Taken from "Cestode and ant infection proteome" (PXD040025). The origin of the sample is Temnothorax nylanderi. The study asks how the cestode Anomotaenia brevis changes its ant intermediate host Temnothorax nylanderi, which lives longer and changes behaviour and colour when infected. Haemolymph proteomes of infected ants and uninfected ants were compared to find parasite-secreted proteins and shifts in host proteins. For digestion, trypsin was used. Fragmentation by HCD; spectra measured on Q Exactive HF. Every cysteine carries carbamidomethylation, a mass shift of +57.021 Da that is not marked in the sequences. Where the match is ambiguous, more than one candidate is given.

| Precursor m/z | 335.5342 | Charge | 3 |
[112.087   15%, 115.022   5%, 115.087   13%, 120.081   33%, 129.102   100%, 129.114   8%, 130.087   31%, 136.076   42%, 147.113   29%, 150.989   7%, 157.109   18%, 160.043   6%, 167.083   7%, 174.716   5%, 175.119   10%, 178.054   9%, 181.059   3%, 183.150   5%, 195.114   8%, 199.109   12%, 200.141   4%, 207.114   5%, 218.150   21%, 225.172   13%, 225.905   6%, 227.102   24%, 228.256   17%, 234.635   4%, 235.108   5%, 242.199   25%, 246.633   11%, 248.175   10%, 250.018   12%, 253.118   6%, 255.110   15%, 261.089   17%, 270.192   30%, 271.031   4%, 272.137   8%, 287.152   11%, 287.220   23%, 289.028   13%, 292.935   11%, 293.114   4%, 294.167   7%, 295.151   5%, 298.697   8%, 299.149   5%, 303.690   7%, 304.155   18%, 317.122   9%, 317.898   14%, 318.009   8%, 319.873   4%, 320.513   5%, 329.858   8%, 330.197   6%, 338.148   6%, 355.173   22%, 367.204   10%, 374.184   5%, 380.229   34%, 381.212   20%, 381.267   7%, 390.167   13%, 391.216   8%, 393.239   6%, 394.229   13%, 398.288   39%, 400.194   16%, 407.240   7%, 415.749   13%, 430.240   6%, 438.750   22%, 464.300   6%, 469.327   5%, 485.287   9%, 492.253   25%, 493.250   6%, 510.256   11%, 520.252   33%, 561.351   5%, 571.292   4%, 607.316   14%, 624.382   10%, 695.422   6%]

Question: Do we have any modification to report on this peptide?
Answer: Nope.

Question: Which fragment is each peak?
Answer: {"147.113": "y1 +K", "218.150": "y2 +A", "381.212": "y3 +Y", "510.256": "y4 +E", "607.316": "y5 +P", "304.155": "y5++", "270.192": "b2 +RL", "398.288": "b3 +K", "248.175": "b4++ +P", "624.382": "b5 +E", "394.229": "b6++ +Y", "129.102": "y1-H2O", "130.087": "y1-NH3", "200.141": "y2-H2O", "492.253": "y4-H2O", "295.151": "y5-H2O++", "415.749": "y7-H2O++", "381.267": "b3-NH3", "303.690": "b5-H2O++", "129.114": "a1", "242.199": "a2", "329.858": "prec-NH3+++", "390.167": "int. PEY", "112.087": "imm R-NH3", "136.076": "imm Y"}

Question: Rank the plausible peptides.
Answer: {"RLKPEYAK": "99%"}

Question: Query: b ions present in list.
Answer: b2, b3, b4, b5 and b6.

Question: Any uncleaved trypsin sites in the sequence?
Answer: Cleavage was missed after R1, for a total of 1.